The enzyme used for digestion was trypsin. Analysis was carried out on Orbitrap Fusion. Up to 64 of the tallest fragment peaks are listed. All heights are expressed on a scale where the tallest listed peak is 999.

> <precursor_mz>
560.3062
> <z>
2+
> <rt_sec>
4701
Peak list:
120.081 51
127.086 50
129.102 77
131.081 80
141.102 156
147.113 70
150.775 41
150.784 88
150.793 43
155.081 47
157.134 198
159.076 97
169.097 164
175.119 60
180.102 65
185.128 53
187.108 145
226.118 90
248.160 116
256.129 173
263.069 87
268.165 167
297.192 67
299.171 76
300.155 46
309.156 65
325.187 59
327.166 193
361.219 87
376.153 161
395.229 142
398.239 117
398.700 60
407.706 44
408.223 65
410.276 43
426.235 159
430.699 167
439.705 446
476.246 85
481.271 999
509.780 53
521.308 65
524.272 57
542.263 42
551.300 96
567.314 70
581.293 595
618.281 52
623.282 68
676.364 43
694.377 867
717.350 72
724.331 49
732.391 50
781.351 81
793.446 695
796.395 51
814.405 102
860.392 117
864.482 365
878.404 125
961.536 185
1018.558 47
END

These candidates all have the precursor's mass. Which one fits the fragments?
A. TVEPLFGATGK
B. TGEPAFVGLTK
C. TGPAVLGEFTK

C - TGPAVLGEFTK. Ion matches (b and y): 3 for A, 7 for B and 16 for C.

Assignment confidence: 0.99
Fragment matches:
  120.081 immonium F
  127.086 GP-CO internal
  129.102 y1-H2O
  131.081 a2
  141.102 PA-CO internal
  147.113 y1
  155.081 GP internal
  159.076 b2
  169.097 PA internal
  226.118 GPA internal
  248.160 y2
  256.129 b3
  268.165 PAV internal
  299.171 a4
  300.155 LGE internal
  309.156 b4-H2O
  325.187 GPAV internal
  327.166 b4
  395.229 y3
  398.239 a5
  408.223 b5-H2O
  426.235 b5
  481.271 y9 2+
  509.780 y10 2+
  521.308 b6-H2O
  524.272 y4
  551.300 precursor-H2O 2+
  567.314 PAVLGE internal
  581.293 y5
  676.364 y6-H2O
  694.377 y6
  793.446 y7
  864.482 y8
  961.536 y9
  1018.558 y10